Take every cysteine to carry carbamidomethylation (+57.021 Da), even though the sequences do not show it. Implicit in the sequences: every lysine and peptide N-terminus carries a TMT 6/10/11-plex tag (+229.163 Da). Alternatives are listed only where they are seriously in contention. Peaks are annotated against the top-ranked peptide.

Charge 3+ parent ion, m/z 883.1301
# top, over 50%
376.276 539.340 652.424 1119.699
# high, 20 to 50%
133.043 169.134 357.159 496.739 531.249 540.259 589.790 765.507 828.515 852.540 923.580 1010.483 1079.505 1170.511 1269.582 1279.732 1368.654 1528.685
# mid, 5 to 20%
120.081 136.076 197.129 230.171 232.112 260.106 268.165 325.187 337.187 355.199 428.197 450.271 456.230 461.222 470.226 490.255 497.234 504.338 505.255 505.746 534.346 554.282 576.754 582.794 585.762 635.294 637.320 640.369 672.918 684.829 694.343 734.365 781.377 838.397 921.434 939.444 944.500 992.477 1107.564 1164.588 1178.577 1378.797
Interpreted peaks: 376.276 (y1 +K), 539.340 (y2 +Y), 652.424 (y3 +L), 765.507 (y4 +I), 852.540 (y5 +S), 923.580 (y6 +A), 1119.699 (y8 +PV), 1279.732 (y9 +C), 640.369 (y9 2+), 1378.797 (y10 +V), 490.255 (b2 +EM), 637.320 (b3 +F), 694.343 (b4 +G), 781.377 (b5 +S), 838.397 (b6 +G), 939.444 (b7 +T), 1010.483 (b8 +A), 1170.511 (b9 +C), 1269.582 (b10 +V), 1368.654 (b11 +V), 1528.685 (b12 +C), 921.434 (b7-H2O), 992.477 (b8-H2O), 169.134 (internal PV-CO), 197.129 (internal PV), 232.112 (internal CV-CO), 260.106 (internal CV), 268.165 (internal PVA), 355.199 (internal PVAS), 357.159 (internal VCP), 428.197 (internal CPVA), 456.230 (internal VVCP), 120.081 (imm F), 133.043 (imm C(cam)), 136.076 (imm Y), 230.171 (tag ion)
Matches:
- EMFGSGTACVVCPVASILYK [99%]
Modifications: only the fixed ones; Calculated monoisotopic mass: 2646.3625 Da; Precursor neutral mass: 2646.368 Da; Order not fixed by the main ion series: E1-M2, P13-V14

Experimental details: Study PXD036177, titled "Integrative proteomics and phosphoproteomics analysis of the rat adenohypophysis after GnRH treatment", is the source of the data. Organism(s): Rattus norvegicus. Experimental condition: material: adenohypophysis; multiplexed conditions: negative control and GnRH (gonadorelin) treated. Proteins were cut into peptides with trypsin. Fragment spectra were generated by HCD and measured on Q Exactive HF.